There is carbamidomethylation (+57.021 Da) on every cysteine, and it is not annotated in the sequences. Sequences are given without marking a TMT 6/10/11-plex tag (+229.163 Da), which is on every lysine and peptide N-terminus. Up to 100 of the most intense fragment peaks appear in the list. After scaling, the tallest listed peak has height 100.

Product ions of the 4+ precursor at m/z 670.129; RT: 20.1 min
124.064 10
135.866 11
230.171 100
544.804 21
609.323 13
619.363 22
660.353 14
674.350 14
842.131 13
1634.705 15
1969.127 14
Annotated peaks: {"y3": 619.363, "b5^2": 544.804, "b6^2": 609.323, "whole tag": 230.171}
Putative IDs:
1) KEEENEEILKENEK | possible, 60%

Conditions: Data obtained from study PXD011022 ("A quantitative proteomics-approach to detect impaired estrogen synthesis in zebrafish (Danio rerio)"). Organism: Danio rerio. Sample details: material: liver; time: 21 days exposure. The proteins had been digested by trypsin. Recorded on Q Exactive.